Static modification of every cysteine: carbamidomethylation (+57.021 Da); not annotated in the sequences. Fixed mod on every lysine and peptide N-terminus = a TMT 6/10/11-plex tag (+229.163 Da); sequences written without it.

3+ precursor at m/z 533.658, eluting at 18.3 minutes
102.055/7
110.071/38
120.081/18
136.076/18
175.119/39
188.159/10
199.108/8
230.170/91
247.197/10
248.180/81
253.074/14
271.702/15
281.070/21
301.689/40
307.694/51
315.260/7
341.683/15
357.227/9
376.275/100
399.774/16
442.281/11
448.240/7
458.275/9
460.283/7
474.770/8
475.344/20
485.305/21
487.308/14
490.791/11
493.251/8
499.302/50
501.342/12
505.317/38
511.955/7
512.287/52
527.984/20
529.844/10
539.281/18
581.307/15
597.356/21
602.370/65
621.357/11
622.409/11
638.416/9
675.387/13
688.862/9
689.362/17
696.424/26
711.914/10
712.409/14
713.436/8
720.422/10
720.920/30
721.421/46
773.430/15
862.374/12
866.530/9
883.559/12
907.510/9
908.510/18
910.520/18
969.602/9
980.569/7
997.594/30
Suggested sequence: IRDVIGNPEK
Conf.: secure, 98%
Calculated mass: 1597.9557 Da
Cleavages seen: 7 of 9
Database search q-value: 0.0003
Species: Gallus gallus
Precursor neutral mass: 1597.952 Da
Peaks accounted for: 376.28 y1+ | 505.32 y2+ | 602.37 y3+ | 301.69 y3++ | 773.43 y5+ | 307.69 b3++ | 357.23 b4++ | 883.56 b6+ | 442.28 b6++ | 997.59 b7+ | 499.30 b7++ | 487.31 y2-H2O+ | 597.36 b3-NH3+ | 696.42 b4-NH3+ | 866.53 b6-NH3+ | 980.57 b7-NH3+ | 490.79 b7-NH3++ | 315.26 a1+ | 969.60 a7+ | 527.98 precursor-NH3+++ | 102.06 imm(E) | 230.17 whole tag

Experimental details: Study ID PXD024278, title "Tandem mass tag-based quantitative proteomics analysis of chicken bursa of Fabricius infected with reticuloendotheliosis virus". This sample is of Gallus gallus origin. Recorded for this sample: strain: specific-pathogen-free chicken; material: bursa of Fabricius; fraction: 5. The digestion used trypsin. Acquisition: HCD on Q Exactive Plus.